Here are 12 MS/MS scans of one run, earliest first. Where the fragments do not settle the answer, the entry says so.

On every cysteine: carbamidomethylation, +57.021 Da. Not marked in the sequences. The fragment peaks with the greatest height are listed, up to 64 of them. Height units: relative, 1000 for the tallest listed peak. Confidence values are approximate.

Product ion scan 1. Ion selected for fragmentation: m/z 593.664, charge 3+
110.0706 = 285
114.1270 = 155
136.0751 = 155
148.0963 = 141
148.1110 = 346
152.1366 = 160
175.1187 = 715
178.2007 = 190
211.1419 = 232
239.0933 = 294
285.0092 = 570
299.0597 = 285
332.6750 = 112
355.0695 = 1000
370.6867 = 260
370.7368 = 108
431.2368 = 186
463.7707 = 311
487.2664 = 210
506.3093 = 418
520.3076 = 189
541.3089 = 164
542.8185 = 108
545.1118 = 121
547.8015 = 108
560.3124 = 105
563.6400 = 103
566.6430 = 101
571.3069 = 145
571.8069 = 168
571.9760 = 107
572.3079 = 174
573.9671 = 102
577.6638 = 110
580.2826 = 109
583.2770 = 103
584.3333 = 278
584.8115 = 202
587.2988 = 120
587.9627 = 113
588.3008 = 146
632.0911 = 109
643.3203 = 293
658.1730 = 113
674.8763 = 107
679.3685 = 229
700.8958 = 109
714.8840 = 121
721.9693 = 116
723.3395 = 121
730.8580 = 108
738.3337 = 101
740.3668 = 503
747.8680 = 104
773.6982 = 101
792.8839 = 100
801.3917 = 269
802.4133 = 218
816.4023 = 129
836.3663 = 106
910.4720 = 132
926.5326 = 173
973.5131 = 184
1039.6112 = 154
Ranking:
- AK(me2)IQDK(me2)EGIPPDQQR | 0.85
- another sequence or form | 0.15
Ion assignments: y1 175.1187; b2-NH3 211.1419; y6^2+ 370.6867; b6^2+ 370.7368; y3 431.2368; b8^2+ 463.7707; b9^2+ 520.3076; b5 584.3333; y5 643.3203; b12^2+ 674.8763; y6-NH3 723.3395; y6 740.3668; y8 910.4720; b8 926.5326; b9 1039.6112

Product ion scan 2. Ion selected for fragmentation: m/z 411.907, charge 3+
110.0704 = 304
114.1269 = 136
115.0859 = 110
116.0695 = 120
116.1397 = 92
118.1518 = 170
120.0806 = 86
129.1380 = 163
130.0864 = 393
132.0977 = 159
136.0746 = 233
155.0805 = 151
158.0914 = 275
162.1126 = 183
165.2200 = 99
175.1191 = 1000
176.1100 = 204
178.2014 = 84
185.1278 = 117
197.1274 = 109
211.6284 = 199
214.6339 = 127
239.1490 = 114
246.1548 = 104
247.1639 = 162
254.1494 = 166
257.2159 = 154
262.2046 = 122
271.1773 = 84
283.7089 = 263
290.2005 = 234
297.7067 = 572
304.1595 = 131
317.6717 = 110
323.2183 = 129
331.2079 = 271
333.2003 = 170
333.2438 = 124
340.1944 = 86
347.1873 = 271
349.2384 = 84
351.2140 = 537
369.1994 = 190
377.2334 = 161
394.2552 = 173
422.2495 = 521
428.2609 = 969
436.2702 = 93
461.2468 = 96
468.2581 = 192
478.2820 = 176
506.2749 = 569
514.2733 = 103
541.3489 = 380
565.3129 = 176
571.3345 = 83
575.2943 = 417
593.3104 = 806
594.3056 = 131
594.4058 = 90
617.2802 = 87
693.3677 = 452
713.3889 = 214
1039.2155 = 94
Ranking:
- K(me2)GHAVGDIPGVR | 0.85
- another sequence or form | 0.15
Ion assignments: Imm-H 110.0704; a1 129.1380; int PG 155.0805; y1-NH3 158.0914; y1 175.1191; b3^2+ 176.1100; b2-NH3 197.1274; b4^2+ 211.6284; y4^2+ 214.6339; int PGV 254.1494; y5^2+ 271.1773; a3 323.2183; y3 331.2079; b3-H2O 333.2003; b7^2+ 347.1873; b3 351.2140; a4 394.2552; b4 422.2495; y4 428.2609; y5 541.3489; b7 693.3677; y7 713.3889

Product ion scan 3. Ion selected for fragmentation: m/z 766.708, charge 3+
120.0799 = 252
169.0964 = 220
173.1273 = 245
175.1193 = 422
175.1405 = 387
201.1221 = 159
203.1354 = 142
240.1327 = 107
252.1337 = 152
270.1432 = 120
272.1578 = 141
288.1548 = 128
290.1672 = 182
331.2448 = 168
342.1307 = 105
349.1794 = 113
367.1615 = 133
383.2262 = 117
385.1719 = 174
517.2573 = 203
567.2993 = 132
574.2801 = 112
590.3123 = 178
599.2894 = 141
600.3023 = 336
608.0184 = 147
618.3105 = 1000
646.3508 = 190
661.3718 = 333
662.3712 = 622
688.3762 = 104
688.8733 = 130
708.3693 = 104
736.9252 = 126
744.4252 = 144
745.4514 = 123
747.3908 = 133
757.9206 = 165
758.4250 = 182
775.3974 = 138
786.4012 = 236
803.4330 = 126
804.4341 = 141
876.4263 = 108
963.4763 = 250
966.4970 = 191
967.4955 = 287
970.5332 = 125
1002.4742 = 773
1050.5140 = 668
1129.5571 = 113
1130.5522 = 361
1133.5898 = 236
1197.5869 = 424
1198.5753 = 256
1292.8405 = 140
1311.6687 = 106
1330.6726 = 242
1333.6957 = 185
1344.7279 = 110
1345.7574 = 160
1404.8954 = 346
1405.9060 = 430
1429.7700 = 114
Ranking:
- K(me2)GSSETPATDVFSSTEEGEK(me2)R | 0.85
- another sequence or form | 0.15
Ion assignments: Imm-F 120.0799; y1 175.1193; int TPA-H2O 252.1337; int TPA 270.1432; y2 331.2448; b7-H2O^2+ 349.1794; int PATD 385.1719; b5 517.2573; a6 590.3123; y10^2+ 599.2894; b6-H2O 600.3023; b6 618.3105; y5 646.3508; y6 775.3974; b8 786.4012; y7 876.4263; y8 963.4763; b10 1002.4742; y9 1050.5140; y10 1197.5869

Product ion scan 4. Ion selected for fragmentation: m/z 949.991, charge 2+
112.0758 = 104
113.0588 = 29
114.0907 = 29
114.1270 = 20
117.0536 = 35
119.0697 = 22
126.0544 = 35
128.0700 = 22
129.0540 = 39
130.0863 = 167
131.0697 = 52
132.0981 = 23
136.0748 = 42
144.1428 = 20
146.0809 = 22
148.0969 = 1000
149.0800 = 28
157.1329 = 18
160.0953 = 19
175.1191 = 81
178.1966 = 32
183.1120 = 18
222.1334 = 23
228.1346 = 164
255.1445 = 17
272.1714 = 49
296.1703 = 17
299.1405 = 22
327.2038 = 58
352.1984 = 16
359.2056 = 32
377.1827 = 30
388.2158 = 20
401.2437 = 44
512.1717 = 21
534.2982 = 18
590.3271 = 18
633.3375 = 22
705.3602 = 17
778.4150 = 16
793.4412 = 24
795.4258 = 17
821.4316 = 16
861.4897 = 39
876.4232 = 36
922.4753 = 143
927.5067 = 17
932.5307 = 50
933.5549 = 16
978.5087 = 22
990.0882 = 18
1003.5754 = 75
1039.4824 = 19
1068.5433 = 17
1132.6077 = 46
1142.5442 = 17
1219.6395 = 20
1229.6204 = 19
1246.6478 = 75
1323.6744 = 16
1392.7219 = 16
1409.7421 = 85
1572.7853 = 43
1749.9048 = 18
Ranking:
- INVYYNEAAGNK(me2)YVPR | 0.85
- another sequence or form | 0.15
Ion assignments: Imm-Y 136.0748; y1 175.1191; b2 228.1346; y2-NH3 255.1445; y2 272.1714; b3 327.2038; int NVY 377.1827; y4 534.2982; y12^2+ 705.3602; y7 861.4897; y8 932.5307; y9 1003.5754; y10 1132.6077; y11-NH3 1229.6204; y11 1246.6478; y12 1409.7421; y13 1572.7853

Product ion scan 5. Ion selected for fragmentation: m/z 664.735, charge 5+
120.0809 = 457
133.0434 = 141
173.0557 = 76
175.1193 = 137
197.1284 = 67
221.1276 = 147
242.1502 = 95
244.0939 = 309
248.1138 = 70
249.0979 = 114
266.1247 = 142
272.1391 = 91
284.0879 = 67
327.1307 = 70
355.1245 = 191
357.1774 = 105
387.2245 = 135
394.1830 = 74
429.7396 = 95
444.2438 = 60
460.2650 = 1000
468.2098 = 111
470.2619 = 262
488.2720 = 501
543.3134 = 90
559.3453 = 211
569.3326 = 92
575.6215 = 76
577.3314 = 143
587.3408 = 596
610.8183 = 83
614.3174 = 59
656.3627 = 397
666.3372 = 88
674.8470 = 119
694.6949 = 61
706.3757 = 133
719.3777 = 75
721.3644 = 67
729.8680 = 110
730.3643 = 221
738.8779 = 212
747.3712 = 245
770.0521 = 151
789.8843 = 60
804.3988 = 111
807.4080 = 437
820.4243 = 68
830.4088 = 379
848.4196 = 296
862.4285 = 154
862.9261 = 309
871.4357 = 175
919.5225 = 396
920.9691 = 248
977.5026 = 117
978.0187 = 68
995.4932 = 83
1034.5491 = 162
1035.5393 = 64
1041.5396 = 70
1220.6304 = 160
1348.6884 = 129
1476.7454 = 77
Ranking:
- K(me2)TETVCTFQDGALVQHQQWDGK(me2)ESTITR | 0.85
- another sequence or form | 0.15
Ion assignments: Imm-F 120.0809; Imm-C(cam) 133.0434; int DG 173.0557; y1 175.1193; int GAL 242.1502; int QD 244.0939; int QH 266.1247; int DGAL 357.1774; b3 387.2245; int QHQ 394.1830; y8^2+ 460.2650; b4-H2O 470.2619; b4 488.2720; a5 559.3453; b5-H2O 569.3326; y5 577.3314; b5 587.3408; y10^2+ 610.8183; y15^3+ 614.3174; y11-NH3^2+ 666.3372; y11^2+ 674.8470; y18^3+ 694.6949; y6 706.3757; a6 719.3777; y12-H2O^2+ 729.8680; y12-NH3^2+ 730.3643; y12^2+ 738.8779; b6 747.3712; y13^2+ 807.4080; a7 820.4243; b7-H2O 830.4088; b7 848.4196; y14-H2O^2+ 862.4285; y14-NH3^2+ 862.9261; y14^2+ 871.4357; y8 919.5225; y15^2+ 920.9691; b8 995.4932; y9 1034.5491; y18^2+ 1041.5396; y10 1220.6304; y11 1348.6884; y12 1476.7454

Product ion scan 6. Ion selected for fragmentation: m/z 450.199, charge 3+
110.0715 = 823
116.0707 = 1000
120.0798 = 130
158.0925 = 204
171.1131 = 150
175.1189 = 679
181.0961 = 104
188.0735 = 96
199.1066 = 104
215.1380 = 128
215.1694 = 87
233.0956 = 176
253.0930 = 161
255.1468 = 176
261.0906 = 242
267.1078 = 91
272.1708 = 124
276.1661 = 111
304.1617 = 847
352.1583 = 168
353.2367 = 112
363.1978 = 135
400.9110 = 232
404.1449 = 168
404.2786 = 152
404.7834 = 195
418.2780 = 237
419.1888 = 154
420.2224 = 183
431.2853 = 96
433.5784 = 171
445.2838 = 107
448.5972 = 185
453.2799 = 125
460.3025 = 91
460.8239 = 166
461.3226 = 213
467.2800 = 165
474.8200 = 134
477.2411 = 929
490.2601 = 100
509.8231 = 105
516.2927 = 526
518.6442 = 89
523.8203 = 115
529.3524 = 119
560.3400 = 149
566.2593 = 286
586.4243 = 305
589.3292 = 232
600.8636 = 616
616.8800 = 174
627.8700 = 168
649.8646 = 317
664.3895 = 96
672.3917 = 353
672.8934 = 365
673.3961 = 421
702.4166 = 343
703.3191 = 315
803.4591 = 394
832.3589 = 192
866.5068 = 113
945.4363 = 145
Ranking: no reliable match

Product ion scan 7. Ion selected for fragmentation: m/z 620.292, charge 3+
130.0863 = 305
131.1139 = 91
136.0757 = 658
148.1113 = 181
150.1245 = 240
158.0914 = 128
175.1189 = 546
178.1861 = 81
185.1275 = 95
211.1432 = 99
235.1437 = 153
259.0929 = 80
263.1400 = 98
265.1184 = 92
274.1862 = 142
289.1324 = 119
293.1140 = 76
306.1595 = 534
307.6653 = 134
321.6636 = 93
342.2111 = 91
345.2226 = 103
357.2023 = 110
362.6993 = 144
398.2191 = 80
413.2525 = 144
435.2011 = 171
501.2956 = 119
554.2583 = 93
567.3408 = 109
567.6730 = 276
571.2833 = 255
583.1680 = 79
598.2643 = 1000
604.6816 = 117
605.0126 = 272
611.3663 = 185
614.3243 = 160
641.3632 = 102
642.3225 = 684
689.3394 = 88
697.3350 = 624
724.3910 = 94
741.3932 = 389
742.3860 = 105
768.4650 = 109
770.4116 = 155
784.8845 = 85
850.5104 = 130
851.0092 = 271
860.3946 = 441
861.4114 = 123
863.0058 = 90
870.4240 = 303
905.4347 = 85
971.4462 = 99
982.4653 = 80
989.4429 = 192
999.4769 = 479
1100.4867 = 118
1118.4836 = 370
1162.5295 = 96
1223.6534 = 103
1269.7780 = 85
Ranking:
- NDAK(me2)NAVEEYVYEMR | 0.85
- another sequence or form | 0.15
Ion assignments: Imm-Y 136.0757; y1-NH3 158.0914; y1 175.1189; int YV-CO 235.1437; int EE 259.0929; int YV 263.1400; int EY-CO 265.1184; y2-NH3 289.1324; int EY 293.1140; y2 306.1595; b6^2+ 321.6636; int AK(me2)N 342.2111; int AK(me2)NA 413.2525; y3 435.2011; b5-NH3 554.2583; b5 571.2833; y4 598.2643; a6 614.3243; b6 642.3225; y5 697.3350; b7 741.3932; y6 860.3946; b8 870.4240; y7 989.4429; b9 999.4769; y8 1118.4836; b10 1162.5295

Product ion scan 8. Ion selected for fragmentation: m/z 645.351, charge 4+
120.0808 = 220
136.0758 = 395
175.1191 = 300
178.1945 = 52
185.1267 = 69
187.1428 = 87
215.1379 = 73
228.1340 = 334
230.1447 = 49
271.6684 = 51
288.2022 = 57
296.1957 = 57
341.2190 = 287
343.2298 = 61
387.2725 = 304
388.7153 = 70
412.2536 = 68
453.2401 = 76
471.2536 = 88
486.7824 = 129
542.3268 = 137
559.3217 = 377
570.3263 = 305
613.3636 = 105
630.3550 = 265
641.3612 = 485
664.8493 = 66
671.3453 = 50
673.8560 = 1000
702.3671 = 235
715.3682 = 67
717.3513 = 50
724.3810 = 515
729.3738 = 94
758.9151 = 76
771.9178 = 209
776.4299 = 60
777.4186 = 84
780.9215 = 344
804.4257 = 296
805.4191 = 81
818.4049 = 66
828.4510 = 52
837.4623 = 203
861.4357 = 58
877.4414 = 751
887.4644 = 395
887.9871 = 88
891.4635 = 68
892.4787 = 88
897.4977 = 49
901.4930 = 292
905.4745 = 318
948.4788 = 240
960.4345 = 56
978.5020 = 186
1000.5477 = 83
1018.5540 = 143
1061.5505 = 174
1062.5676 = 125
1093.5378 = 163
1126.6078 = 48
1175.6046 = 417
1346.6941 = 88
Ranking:
- AGEK(me2)GVAYTLLTPK(me2)DSNFAGDLVR | 0.85
- another sequence or form | 0.15
Ion assignments: Imm-F 120.0808; Imm-Y 136.0758; y1 175.1191; int TL-CO 187.1428; int TL 215.1379; int GVA 228.1340; y3 387.2725; b9^2+ 453.2401; b5 471.2536; a6 542.3268; y5 559.3217; b6 570.3263; a7 613.3636; y6 630.3550; b7 641.3612; y12-H2O^2+ 664.8493; y12^2+ 673.8560; y13-H2O^2+ 715.3682; int PK(me2)DSNF 717.3513; y13^2+ 724.3810; y14-H2O^2+ 771.9178; a8 776.4299; y7 777.4186; y14^2+ 780.9215; b8 804.4257; y15-H2O^2+ 828.4510; y15^2+ 837.4623; b9-H2O 887.4644; y16^2+ 887.9871; y8 891.4635; b17-H2O^2+ 892.4787; b17^2+ 901.4930; b9 905.4745; y9 978.5020; b10-H2O 1000.5477; b10 1018.5540; y10 1093.5378; y12 1346.6941

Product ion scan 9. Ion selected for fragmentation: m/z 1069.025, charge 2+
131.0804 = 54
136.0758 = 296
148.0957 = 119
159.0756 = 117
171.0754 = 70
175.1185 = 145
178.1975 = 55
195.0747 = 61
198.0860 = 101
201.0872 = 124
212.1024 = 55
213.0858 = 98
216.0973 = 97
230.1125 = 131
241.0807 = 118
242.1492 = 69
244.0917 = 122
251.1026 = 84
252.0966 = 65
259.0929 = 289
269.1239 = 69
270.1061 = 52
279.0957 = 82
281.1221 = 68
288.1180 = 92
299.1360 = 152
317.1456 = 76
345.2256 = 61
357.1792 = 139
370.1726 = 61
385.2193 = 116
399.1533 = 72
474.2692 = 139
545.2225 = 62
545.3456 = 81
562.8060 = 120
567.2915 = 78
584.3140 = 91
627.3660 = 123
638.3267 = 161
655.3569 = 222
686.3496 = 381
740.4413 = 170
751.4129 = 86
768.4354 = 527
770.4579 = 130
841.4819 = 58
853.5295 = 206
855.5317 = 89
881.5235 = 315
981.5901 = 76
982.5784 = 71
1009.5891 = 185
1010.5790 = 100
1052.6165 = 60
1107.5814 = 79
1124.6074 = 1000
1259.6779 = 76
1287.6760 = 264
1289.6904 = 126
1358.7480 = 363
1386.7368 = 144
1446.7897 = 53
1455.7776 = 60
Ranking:
- R(me2)AEAQALLQDYVSTQSAEE | 0.85
- another sequence or form | 0.15
Ion assignments: int SA-CO 131.0804; Imm-Y 136.0758; int SA 159.0756; int QS-H2O 198.0860; int AE 201.0872; int TQ-H2O 212.1024; int QS 216.0973; int TQ 230.1125; int LQ 242.1492; int QD 244.0917; int DY-CO 251.1026; y2-H2O 259.0929; int SAE-H2O 270.1061; int DY 279.0957; int SAE 288.1180; int STQ-H2O 299.1360; int STQ 317.1456; int LQD 357.1792; b3 385.2193; y5-H2O 545.2225; b10^2+ 562.8060; b5-NH3 567.2915; b5 584.3140; b6-NH3 638.3267; b6 655.3569; a7 740.4413; b7-NH3 751.4129; b7 768.4354; a8 853.5295; b8 881.5235; a9 981.5901; b9 1009.5891; b10-NH3 1107.5814; b10 1124.6074; a11 1259.6779; b11 1287.6760; a12 1358.7480; b12 1386.7368; b13-H2O 1455.7776

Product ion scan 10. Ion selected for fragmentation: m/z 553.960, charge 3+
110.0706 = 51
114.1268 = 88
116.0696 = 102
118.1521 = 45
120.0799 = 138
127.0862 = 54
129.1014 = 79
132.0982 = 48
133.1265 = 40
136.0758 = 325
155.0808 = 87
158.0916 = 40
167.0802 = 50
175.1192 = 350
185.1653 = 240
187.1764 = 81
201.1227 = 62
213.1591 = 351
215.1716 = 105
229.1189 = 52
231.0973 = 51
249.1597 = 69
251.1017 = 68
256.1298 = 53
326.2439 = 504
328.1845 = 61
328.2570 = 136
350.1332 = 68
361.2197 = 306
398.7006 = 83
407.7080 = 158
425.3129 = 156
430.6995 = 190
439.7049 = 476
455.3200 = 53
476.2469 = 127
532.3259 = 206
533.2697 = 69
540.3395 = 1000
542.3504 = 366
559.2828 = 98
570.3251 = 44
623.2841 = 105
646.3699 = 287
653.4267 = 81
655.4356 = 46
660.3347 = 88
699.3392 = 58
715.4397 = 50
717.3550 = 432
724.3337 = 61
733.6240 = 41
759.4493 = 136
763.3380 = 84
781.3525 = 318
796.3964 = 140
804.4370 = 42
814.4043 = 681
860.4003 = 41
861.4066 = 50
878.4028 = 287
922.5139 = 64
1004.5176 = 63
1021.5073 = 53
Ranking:
- (me2)-AILVDLEPGTM(ox)DSVR | 0.90
Ion assignments: int PG-CO 127.0862; int PG 155.0808; y1-NH3 158.0916; y1 175.1192; a2 185.1653; int DL-CO 201.1227; b2 213.1591; int DL 229.1189; int PGT 256.1298; b3 326.2439; int LVD 328.1845; y3 361.2197; y8-CH4SO^2+ 407.7080; b4 425.3129; y8-H2O^2+ 430.6995; y8^2+ 439.7049; y4 476.2469; b5 540.3395; y5-CH4SO 559.2828; y5 623.2841; b6 653.4267; y6-CH4SO 660.3347; y7-CH4SO 717.3550; y6 724.3337; y7-H2O 763.3380; y7 781.3525; y8-CH4SO 814.4043; y8-H2O 860.4003; y8 878.4028

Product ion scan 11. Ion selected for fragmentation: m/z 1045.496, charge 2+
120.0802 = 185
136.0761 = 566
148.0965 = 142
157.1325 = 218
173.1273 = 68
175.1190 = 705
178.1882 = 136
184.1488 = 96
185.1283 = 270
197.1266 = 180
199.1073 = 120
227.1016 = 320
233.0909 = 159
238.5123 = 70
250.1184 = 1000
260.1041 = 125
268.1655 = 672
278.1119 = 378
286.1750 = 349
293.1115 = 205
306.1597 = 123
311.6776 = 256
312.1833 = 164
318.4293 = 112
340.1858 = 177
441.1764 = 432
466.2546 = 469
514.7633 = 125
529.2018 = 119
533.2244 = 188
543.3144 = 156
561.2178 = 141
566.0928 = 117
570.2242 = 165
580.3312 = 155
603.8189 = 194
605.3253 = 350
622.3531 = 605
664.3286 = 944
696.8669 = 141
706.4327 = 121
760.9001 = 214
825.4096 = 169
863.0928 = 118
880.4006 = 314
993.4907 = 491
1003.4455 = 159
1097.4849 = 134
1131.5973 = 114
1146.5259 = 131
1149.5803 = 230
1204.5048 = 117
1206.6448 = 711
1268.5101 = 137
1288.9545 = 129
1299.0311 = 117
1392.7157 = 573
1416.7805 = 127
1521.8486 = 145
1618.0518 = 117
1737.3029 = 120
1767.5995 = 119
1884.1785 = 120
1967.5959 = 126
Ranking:
- NYYEQWGK(me2)LTDCVVMR | 0.90
Ion assignments: Imm-Y 136.0761; y1 175.1190; a2 250.1184; b2-H2O 260.1041; b2 278.1119; int YE 293.1115; y2 306.1597; b3 441.1764; b4 570.2242; y10^2+ 603.8189; y5 664.3286; y11^2+ 696.8669; y12^2+ 760.9001; y13^2+ 825.4096; y7 880.4006; y8 993.4907; b8 1097.4849; y9-H2O 1131.5973; y10 1206.6448; y11 1392.7157

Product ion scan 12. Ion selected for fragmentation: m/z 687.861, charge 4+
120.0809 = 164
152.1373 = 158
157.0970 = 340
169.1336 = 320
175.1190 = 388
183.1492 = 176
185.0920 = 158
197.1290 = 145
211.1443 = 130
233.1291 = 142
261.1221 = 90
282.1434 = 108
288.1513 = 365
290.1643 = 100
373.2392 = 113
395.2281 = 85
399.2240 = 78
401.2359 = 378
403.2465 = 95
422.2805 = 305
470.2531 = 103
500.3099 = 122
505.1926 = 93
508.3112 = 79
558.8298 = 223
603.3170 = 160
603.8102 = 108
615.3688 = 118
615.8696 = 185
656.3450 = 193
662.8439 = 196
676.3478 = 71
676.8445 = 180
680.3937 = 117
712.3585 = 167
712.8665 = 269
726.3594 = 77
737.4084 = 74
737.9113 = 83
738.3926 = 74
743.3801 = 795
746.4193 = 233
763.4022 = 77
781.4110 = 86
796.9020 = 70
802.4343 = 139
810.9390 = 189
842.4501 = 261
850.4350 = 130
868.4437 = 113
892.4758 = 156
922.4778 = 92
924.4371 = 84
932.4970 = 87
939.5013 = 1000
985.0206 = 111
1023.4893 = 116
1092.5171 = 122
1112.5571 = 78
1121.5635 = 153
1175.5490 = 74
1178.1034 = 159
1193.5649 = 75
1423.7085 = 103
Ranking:
- SPPLLGSESPYEDFLSADSK(me2)VLGRR | 0.85
- another sequence or form | 0.15
Ion assignments: Imm-F 120.0809; a2 157.0970; y1 175.1190; b2 185.0920; b3 282.1434; b4 395.2281; y7^2+ 422.2805; int PYED 505.1926; b5 508.3112; y10^2+ 558.8298; y11^2+ 615.3688; y12-NH3^2+ 680.3937; y13-H2O^2+ 737.4084; y13-NH3^2+ 737.9113; y13^2+ 746.4193; b8-H2O 763.4022; b8 781.4110; y14-NH3^2+ 802.4343; y14^2+ 810.9390; b9-H2O 850.4350; b9 868.4437; y15^2+ 892.4758; y16-NH3^2+ 932.4970; y20-NH3^2+ 1112.5571

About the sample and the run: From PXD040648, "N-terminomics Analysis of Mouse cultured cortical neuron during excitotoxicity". Organism: Mus musculus. Experimental condition: strain: C57BL/6; material: primary cortical neurons (embryonic, 7 days in vitro); medium: neurobasal medium with B27; extract: N-terminal peptide enrichment (TAILS); fraction: fraction 2. Protease: trypsin. Mass spectrometer: LTQ Orbitrap. Fragmentation method: HCD.